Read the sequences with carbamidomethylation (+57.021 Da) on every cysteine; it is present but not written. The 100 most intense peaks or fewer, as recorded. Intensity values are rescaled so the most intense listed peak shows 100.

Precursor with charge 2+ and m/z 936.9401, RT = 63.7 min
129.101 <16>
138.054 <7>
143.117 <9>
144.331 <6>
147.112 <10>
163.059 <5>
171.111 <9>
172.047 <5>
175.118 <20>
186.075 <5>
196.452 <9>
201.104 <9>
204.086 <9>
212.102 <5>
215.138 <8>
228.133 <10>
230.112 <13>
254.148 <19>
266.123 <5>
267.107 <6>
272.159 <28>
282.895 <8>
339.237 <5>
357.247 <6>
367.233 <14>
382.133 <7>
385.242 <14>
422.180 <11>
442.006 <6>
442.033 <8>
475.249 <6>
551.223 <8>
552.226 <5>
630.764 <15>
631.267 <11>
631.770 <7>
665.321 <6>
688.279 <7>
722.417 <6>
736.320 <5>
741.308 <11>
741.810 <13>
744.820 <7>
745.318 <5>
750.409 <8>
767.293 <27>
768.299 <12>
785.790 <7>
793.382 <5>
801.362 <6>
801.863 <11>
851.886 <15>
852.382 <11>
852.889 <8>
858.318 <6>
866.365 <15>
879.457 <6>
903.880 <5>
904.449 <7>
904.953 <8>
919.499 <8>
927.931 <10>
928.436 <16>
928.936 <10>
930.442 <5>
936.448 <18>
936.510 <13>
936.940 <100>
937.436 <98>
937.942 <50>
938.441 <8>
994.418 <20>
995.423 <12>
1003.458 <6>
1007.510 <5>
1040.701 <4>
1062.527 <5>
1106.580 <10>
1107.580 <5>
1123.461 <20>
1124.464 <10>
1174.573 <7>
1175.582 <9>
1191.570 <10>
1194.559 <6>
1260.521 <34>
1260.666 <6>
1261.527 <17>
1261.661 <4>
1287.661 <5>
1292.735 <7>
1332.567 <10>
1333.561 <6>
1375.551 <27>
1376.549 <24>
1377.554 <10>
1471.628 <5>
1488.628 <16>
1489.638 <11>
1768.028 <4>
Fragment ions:
| m/z | ion |
|---|---|
| 175.118 | y1 |
| 422.180 | y3 |
| 551.223 | y4 |
| 767.293 | y6 |
| 866.365 | y7 |
| 994.418 | y8 |
| 1123.461 | y9 |
| 1260.521 | y10 |
| 630.764 | y10^2 |
| 1375.551 | y11 |
| 688.279 | y11^2 |
| 1488.628 | y12 |
| 744.820 | y12^2 |
| 801.362 | y13^2 |
| 851.886 | y14^2 |
| 171.111 | b2 |
| 272.159 | b3 |
| 385.242 | b4 |
| 750.409 | b7 |
| 879.457 | b8 |
| 1007.510 | b9 |
| 1106.580 | b10 |
| 254.148 | b3-H2O |
| 367.233 | b4-H2O |
| 143.117 | a2 |
| 357.247 | a4 |
| 722.417 | a7 |
| 927.931 | p-H2O^2 |
| 936.940 | p^2 |
| 215.138 | internal LT |
| 228.133 | internal QV |
| 267.107 | internal HE |
| 382.133 | internal DHE |
| 552.226 | y4 13C |
| 631.267 | y10^2 13C |
| 631.770 | y10^2 13C2 |
| 745.318 | y12^2 13C |
| 768.299 | y6 13C |
| 801.863 | y13^2 13C |
| 852.382 | y14^2 13C |
| 852.889 | y14^2 13C2 |
| 928.436 | p-H2O^2 13C |
| 928.936 | p-H2O^2 13C2 |
| 937.436 | p^2 13C |
| 937.942 | p^2 13C2 |
| 938.441 | p^2 13C3 |
| 995.423 | y8 13C |
| 1107.580 | b10 13C |
| 1124.464 | y9 13C |
| 1261.527 | y10 13C |
| 1376.549 | y11 13C |
| 1377.554 | y11 13C2 |
| 1489.638 | y12 13C |
Top candidate: GLTLLDHEQVSEESCR [99%]
PTMs: only the fixed ones
Theoretical neutral mass: 1871.8683 Da
Bonds covered: 12 of 15
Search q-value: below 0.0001
Protein match: SUMO-activating enzyme subunit 1 (SAE1, A0A671WGM5)
Protein positions: 63-78
Organism: Sparus aurata

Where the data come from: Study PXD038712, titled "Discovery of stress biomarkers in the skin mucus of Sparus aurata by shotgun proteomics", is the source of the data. Species of origin: Sparus aurata. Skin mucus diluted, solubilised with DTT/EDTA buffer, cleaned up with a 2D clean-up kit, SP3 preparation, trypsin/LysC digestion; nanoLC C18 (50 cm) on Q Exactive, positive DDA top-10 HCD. Digest: trypsin. Data acquired on Q Exactive.